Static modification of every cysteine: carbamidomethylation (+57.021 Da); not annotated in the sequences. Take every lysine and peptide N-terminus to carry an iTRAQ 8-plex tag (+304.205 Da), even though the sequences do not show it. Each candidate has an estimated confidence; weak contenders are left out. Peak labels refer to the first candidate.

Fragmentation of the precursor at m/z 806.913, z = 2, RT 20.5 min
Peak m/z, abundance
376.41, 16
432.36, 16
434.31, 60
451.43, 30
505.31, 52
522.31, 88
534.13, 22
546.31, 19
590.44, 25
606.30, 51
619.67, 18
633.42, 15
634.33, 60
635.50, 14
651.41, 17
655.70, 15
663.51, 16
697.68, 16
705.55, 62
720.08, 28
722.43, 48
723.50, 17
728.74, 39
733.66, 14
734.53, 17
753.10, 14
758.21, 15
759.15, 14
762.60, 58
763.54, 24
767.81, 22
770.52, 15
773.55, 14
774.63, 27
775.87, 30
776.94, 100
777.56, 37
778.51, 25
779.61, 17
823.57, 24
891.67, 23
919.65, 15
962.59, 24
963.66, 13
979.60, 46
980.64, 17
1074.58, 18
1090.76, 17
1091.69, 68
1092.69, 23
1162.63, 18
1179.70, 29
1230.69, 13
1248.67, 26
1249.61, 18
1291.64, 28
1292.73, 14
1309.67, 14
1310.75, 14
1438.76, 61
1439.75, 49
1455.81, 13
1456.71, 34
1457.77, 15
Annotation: {"522.31": "y4", "651.41": "y5 +E", "722.43": "y6 +A", "979.60": "y8 +TR", "1179.70": "y10 +AE", "590.44": "y10^2+", "434.31": "b1 +E", "505.31": "b2 +A", "634.33": "b3 +E", "891.67": "b5 +TR", "962.59": "b6 +A", "1091.69": "b7 +E", "1309.67": "b9 +FA", "1438.76": "b10 +E", "720.08": "b10^2+", "1162.63": "y10-17", "1074.58": "b7-17", "1291.64": "b9-18", "606.30": "a3", "635.50": "b3 isotope", "723.50": "y6 isotope", "963.66": "b6 isotope", "980.64": "y8 isotope", "1092.69": "b7 isotope", "1310.75": "b9 isotope", "1439.75": "b10 isotope"}
Match: EAETRAEFAER (confident, 99%)
Molecular formula: C61[13C]7H109N20[15N]O24
Calculated mass: 1611.8160 Da
Neutral mass: 1611.811 Da

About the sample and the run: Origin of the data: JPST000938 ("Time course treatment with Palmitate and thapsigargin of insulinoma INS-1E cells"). The sample was obtained from Rattus rattus. Experimental condition: material: INS-1E insulinoma cells; strain: INS-1E. The proteins had been digested by trypsin. For these measurements the instrument was LTQ Orbitrap Velos and fragmentation was done by CID. Fragment masses are of low resolution, good to about 0.5 m/z.